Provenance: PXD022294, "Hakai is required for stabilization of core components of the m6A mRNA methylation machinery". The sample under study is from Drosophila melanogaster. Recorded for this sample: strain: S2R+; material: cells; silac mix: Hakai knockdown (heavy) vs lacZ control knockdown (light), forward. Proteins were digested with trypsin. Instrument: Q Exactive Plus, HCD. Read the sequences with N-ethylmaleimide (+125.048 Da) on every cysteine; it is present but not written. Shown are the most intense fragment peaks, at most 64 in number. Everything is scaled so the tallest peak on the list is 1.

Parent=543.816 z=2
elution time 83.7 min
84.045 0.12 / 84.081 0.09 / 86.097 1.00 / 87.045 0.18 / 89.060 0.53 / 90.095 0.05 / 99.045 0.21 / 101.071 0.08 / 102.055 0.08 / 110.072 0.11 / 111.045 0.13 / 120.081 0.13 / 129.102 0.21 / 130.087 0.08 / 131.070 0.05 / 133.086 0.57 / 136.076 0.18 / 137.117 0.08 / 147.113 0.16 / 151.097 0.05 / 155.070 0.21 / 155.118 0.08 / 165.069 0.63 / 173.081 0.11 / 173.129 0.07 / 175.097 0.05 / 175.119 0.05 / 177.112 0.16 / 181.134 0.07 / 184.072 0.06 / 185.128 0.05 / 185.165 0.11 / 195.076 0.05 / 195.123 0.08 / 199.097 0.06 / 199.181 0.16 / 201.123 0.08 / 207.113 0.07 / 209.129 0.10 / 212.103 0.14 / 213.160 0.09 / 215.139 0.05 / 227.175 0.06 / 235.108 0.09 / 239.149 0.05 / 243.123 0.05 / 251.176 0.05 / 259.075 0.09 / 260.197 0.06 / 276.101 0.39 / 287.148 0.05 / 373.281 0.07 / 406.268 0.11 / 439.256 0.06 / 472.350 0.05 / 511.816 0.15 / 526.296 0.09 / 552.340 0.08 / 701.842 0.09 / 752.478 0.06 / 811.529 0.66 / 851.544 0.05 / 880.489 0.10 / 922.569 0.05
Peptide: M(+15.99)QPQ(+0.98)IVLLK, 95%
Calculated monoisotopic mass: 1085.6155 Da
Share of listed intensity explained: 40%
Cleavages seen: 5 of 8
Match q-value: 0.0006
Observed mass: 1085.617 Da
Order not fixed by the main ion series: M1-Q2, P3-I5
Annotated peaks:
84.045 0.12 imm Q-NH3 / 84.081 0.09 imm K-NH3 / 86.097 1.00 imm L/I / 87.045 0.18 none / 89.060 0.53 none / 90.095 0.05 none / 99.045 0.21 none / 101.071 0.08 imm Q / 102.055 0.08 none / 110.072 0.11 none / 111.045 0.13 none / 120.081 0.13 none / 129.102 0.21 y1-H2O / 130.087 0.08 y1-NH3 / 131.070 0.05 none / 133.086 0.57 none / 136.076 0.18 none / 137.117 0.08 none / 147.113 0.16 y1 / 151.097 0.05 none / 155.070 0.21 none / 155.118 0.08 none / 165.069 0.63 none / 173.081 0.11 none / 173.129 0.07 none / 175.097 0.05 none / 175.119 0.05 none / 177.112 0.16 none / 181.134 0.07 none / 184.072 0.06 none / 185.128 0.05 none / 185.165 0.11 none / 195.076 0.05 none / 195.123 0.08 none / 199.097 0.06 none / 199.181 0.16 none / 201.123 0.08 none / 207.113 0.07 none / 209.129 0.10 none / 212.103 0.14 b2-CH4SO / 213.160 0.09 none / 215.139 0.05 none / 227.175 0.06 none / 235.108 0.09 none / 239.149 0.05 none / 243.123 0.05 none / 251.176 0.05 none / 259.075 0.09 b2-NH3 / 260.197 0.06 y2 / 276.101 0.39 b2 / 287.148 0.05 none / 373.281 0.07 y3 / 406.268 0.11 y7 2+ / 439.256 0.06 internal PQ(+0.98)IV / 472.350 0.05 y4 / 511.816 0.15 p-CH4SO 2+ / 526.296 0.09 none / 552.340 0.08 internal PQ(+0.98)IVL / 701.842 0.09 none / 752.478 0.06 none / 811.529 0.66 y7 / 851.544 0.05 none / 880.489 0.10 none / 922.569 0.05 y8-NH3